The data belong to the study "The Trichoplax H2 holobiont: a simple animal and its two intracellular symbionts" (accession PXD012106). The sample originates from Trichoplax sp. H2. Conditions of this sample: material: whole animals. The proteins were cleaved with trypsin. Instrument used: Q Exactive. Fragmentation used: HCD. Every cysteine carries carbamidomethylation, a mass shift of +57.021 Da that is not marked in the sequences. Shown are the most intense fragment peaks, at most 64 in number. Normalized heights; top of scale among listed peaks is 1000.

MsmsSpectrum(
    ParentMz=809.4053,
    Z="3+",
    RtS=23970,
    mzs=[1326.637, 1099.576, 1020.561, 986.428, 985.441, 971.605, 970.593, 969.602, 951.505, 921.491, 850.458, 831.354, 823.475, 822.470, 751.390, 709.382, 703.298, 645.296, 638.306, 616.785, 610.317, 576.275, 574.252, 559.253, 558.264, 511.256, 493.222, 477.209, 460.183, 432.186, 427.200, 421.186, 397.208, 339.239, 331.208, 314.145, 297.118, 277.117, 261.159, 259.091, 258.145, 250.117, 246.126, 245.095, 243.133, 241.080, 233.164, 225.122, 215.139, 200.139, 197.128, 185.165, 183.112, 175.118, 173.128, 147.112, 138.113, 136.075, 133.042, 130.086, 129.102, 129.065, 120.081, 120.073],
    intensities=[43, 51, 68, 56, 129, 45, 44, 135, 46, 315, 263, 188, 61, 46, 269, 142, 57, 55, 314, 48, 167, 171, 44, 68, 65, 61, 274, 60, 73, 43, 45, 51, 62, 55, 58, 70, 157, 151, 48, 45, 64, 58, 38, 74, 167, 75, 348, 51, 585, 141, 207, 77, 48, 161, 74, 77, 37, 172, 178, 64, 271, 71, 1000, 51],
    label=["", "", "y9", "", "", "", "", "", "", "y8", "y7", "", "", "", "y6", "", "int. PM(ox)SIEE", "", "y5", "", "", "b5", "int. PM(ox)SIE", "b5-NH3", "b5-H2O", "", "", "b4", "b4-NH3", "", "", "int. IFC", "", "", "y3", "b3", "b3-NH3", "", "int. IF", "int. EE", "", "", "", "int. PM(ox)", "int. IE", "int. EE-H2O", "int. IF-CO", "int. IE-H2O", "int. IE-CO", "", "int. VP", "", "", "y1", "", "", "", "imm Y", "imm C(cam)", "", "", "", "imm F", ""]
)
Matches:
1. QGQYVPM(ox)SIEEQVAVIFCGVR: strong, 90%
PTMs: oxidation on M7
Elemental formula: C106H168N28O33S2
Error: +7.0 ppm
Intensity explained: 63%
Cleavages seen: 10 of 20
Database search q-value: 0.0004
From protein: ATP synthase subunit alpha (TRIADDRAFT_63713, B3RR48)
Measured neutral mass: 2425.194 Da